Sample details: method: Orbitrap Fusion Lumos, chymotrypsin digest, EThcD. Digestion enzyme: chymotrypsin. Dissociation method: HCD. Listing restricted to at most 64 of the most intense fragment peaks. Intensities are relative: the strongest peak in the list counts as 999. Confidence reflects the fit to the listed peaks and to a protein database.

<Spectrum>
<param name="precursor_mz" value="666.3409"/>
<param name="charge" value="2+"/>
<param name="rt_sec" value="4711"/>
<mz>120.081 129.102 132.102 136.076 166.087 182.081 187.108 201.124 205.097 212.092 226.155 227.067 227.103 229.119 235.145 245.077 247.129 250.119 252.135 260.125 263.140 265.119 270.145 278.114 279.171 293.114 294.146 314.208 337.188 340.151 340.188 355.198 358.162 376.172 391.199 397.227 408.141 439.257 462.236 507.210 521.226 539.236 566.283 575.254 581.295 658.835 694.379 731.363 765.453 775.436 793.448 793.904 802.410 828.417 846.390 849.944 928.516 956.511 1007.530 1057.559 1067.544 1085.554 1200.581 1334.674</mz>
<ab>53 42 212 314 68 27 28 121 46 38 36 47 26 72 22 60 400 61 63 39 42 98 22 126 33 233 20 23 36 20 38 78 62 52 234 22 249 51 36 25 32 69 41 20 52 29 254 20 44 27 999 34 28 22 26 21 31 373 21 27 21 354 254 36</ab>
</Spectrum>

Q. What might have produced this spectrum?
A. KPEPELVYEDL
Probability correct: 99%

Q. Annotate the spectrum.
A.
132.102,y1
136.076,Y immonium
226.155,b2
227.067,int. ED-H2O
227.103,int. PE
229.119,y2-H2O
235.145,int. VY-CO
245.077,int. ED
247.129,y2
263.140,int. VY
265.119,int. YE-CO
293.114,int. YE
337.188,b3-H2O
340.188,int. PEL
355.198,b3
358.162,y3-H2O
376.172,y3
397.227,b7 2+
408.141,int. YED
439.257,int. PELV
507.210,int. VYED
521.226,y4-H2O
539.236,y4
566.283,int. PEPEL
581.295,b5
694.379,b6
731.363,int. PELVYE
765.453,a7
775.436,b7-H2O
793.448,b7
928.516,a8
956.511,b8
1057.559,a9
1067.544,b9-H2O
1085.554,b9
1200.581,b10

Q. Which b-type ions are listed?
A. b2, b3, b5, b6, b7, b8, b9 and b10.

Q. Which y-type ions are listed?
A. y1, y2, y3 and y4.